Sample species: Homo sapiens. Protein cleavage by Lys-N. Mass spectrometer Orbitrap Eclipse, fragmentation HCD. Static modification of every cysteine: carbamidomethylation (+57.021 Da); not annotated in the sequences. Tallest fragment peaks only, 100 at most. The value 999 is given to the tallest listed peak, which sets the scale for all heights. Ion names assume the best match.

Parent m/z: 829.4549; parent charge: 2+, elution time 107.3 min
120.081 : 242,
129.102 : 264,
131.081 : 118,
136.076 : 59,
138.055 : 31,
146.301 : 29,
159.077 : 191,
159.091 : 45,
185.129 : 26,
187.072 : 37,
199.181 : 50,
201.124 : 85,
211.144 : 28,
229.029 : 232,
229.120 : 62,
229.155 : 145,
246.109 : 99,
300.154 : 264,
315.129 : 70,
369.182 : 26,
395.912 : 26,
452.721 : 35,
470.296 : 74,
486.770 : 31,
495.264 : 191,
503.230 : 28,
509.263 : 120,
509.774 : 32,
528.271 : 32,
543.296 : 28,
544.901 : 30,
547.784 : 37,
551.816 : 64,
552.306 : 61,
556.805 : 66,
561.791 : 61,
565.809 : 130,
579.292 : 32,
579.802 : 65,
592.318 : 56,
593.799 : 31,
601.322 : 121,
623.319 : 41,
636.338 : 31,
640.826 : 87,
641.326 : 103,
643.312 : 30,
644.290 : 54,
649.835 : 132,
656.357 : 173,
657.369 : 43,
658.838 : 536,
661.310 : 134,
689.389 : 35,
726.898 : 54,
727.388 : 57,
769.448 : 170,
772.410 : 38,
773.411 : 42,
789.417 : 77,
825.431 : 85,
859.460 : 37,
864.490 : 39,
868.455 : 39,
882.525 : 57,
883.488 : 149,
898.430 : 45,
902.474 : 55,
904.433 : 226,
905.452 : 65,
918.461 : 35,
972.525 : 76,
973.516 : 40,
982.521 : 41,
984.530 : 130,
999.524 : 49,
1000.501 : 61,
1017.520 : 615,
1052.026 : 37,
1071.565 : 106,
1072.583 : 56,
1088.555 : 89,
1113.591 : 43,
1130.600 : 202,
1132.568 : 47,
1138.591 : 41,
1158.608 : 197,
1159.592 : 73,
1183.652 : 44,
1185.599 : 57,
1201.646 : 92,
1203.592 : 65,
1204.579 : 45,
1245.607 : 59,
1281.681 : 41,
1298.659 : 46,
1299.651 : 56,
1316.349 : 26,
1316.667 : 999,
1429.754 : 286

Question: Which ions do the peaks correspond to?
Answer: 229.155 is y2 | 159.077 is b2 | 246.109 is b3 | 661.310 is b7 | 789.417 is b8 | 904.433 is b9 | 452.721 is b9++ | 1017.520 is b10 | 509.263 is b10++ | 1130.600 is b11 | 565.809 is b11++ | 1201.646 is b12 | 601.322 is b12++ | 1316.667 is b13 | 658.838 is b13++ | 1429.754 is b14 | 211.144 is y2-H2O | 315.129 is b4-H2O | 643.312 is b7-H2O | 644.290 is b7-NH3 | 999.524 is b10-H2O | 1000.501 is b10-NH3 | 1113.591 is b11-NH3 | 556.805 is b11-H2O++ | 592.318 is b12-H2O++ | 1298.659 is b13-H2O | 1299.651 is b13-NH3 | 649.835 is b13-H2O++ | 131.081 is a2 | 185.129 is internal-LA | 187.072 is internal-AD | 201.124 is internal-DI-CO | 229.120 is internal-DI | 300.154 is internal-LAD | 470.296 is internal-LKDI

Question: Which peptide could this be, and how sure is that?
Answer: SASSTNLKDILADLIP
Conf.: 99%
Alternative assignments: n/a

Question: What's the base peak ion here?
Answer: m/z 1316.667 is assigned as b13, that is, the first 13 residues (SASSTNLKDILAD), charge 1+.

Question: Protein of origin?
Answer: Citrate synthase, mitochondrial (CS, O75390), residues 27 to 42.

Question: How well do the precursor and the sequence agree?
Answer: The expected m/z is 829.4540, making the error +1.1 ppm.

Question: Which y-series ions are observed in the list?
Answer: y2.